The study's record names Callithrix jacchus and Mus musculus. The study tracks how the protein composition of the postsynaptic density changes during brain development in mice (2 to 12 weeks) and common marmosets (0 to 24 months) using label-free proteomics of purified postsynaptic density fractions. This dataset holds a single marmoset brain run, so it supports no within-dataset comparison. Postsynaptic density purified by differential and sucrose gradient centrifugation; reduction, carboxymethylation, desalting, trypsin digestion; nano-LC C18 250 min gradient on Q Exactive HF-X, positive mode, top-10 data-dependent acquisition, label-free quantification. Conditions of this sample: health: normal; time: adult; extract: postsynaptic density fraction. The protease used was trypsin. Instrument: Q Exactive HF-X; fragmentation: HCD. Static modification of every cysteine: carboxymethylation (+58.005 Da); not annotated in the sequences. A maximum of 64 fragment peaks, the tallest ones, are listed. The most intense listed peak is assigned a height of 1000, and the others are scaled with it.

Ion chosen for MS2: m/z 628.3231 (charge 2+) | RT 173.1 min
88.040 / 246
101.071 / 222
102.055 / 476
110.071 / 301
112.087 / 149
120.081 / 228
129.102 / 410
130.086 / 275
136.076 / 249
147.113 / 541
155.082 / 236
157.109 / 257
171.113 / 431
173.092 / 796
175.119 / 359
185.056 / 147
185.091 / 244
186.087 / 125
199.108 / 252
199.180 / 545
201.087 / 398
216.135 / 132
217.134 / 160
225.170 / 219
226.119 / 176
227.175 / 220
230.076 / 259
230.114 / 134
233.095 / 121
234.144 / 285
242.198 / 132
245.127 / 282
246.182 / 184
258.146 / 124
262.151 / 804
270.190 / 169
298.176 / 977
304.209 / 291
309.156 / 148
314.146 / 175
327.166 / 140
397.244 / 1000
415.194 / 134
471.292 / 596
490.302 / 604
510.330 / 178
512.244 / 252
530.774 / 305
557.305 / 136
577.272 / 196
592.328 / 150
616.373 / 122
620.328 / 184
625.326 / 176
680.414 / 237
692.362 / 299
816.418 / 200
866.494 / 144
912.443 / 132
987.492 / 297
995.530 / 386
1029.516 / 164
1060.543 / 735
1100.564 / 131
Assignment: VCEHLNLLEK [90%]
Precursor mass error: +3.0 ppm | Explained intensity: 13% | Bonds covered: 3 of 9 | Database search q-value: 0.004 | Observed mass: 1254.632 Da | Order taken from the database: V1-E3, H4-L5, N6-E9
Peak identities: 147.113 -> y1; 616.373 -> y5; 866.494 -> y7; 129.102 -> y1-H2O; 130.086 -> y1-NH3; 258.146 -> y2-H2O; 233.095 -> a2; 102.055 -> immonium E; 110.071 -> immonium H